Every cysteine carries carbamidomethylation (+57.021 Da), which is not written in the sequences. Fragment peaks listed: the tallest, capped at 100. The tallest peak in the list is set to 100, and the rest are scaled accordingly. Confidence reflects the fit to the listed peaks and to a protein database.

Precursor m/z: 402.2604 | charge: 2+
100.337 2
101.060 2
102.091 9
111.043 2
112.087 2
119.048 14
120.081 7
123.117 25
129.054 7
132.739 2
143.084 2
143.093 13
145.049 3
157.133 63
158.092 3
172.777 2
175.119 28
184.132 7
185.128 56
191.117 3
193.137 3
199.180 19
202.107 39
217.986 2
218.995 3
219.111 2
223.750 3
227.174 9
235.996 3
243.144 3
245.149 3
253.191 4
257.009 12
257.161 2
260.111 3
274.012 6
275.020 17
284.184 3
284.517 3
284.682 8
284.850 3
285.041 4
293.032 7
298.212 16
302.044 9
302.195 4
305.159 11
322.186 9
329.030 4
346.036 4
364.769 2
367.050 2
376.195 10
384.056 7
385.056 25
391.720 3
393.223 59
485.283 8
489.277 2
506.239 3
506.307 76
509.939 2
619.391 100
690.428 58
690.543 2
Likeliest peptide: LALLAFR, probability 0.99
Modified residues: none | Mass error: -0.3 ppm | Matched intensity: 65% | Bonds covered: 6 of 6 | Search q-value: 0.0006 | Species: Dictyostelium discoideum | Residues the ladder does not order: none
Explained peaks:
immonium R-NH3 112.087
immonium F 120.081
a2 157.133
y1-NH3 158.092
y1 175.119
b2 185.128
internal AF-CO 191.117
internal LL-CO 199.180
internal AF 219.111
internal LL 227.174
b3 298.212
y2-NH3 305.159
y2 322.186
y3-NH3 376.195
y3 393.223
y4-NH3 489.277
y4 506.307
y5 619.391
y6 690.428

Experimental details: Species in the dataset: Dictyostelium discoideum and Salmonella enterica subsp. enterica serovar Typhimurium str. 14028S. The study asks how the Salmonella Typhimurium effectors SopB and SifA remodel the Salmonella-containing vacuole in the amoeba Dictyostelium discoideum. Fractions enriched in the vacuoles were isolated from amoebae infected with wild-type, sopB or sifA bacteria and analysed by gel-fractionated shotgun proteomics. The sample: fraction: gel slice 2. Digestion protease: trypsin. The peptide ions were fragmented by HCD; the mass spectrometer was Q Exactive.